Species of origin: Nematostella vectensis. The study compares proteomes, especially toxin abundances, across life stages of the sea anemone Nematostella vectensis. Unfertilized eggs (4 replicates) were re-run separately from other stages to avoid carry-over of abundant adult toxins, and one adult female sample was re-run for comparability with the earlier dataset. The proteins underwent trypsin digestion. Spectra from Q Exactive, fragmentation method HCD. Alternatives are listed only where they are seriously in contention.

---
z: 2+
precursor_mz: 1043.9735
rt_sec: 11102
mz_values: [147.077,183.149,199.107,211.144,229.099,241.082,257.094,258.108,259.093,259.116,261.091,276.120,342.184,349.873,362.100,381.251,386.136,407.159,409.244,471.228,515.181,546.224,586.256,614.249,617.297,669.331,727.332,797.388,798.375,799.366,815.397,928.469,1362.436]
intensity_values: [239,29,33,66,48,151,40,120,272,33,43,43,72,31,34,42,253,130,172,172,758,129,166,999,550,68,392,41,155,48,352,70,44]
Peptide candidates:
1) C[Pyro-carbamidomethyl]IEEVLADMDIPTPIMEQ: 0.75
2) none of these: 0.25
Observed mass: 2085.932 Da
Assigned peaks: 614.249 -> b5+ | 515.181 -> b4+ | 617.297 -> y5+ | 727.332 -> b6+ | 815.397 -> y7+ | 259.093 -> y2-NH3+ | 386.136 -> b3+ | 147.077 -> y1+ | 409.244 -> IPTP internal | 471.228 -> PIME internal | 586.256 -> a5+ | 798.375 -> b7+ | 407.159 -> y3+ | 258.108 -> y2-H2O+ | 342.184 -> PIM internal | 669.331 -> PTPIME internal | 211.144 -> IP internal | 229.099 -> a2+ | 261.091 -> ME internal | 276.120 -> y2+ | 797.388 -> y7-H2O+ | 257.094 -> b2+ | 362.100 -> DMD internal | 199.107 -> PT internal | 183.149 -> IP-CO internal